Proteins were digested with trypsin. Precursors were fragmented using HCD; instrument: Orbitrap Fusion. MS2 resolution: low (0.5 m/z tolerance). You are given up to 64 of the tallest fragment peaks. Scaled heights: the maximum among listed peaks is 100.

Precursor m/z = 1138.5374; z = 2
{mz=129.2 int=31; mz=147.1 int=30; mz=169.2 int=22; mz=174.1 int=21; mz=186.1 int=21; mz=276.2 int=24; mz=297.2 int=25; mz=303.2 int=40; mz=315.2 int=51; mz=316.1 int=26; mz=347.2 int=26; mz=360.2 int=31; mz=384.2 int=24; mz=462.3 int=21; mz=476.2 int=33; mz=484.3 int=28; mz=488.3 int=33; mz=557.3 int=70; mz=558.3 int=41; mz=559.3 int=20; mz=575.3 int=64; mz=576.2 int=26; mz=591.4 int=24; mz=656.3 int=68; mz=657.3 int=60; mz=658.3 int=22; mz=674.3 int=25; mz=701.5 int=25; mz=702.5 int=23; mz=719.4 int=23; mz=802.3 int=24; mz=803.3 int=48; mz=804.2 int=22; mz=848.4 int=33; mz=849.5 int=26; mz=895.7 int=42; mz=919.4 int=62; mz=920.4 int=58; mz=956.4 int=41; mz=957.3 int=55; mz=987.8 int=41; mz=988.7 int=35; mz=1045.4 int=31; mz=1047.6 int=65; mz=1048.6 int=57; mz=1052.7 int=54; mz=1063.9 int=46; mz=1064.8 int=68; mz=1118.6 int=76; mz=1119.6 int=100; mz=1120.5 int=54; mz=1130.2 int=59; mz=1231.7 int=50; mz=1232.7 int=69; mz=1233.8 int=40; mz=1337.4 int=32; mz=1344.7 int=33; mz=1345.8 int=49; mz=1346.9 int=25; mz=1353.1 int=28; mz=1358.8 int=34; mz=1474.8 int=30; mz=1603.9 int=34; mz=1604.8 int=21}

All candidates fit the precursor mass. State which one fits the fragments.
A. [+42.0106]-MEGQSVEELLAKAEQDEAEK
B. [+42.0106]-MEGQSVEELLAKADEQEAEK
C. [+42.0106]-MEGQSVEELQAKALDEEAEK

Option A, [+42.0106]-MEGQSVEELLAKAEQDEAEK. The b and y ions that match come to 23 for A, 21 for B and 16 for C.

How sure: 0.99
Fragment annotation: 147.1 y1+, 276.2 y2+, 347.2 y3+, 476.2 y4+, 591.4 y5+, 719.4 y6+, 848.4 y7+, 919.4 y8+, 1047.6 y9+, 1118.6 y10+, 1231.7 y11+, 1344.7 y12+, 802.3 y14++, 987.8 y18++, 174.1 b1+, 303.2 b2+, 360.2 b3+, 488.3 b4+, 575.3 b5+, 674.3 b6+, 803.3 b7+, 1045.4 b9+, 129.2 y1-H2O+, 557.3 b5-H2O+, 656.3 b6-H2O+, 576.2 b5+ 13C, 804.2 b7+ 13C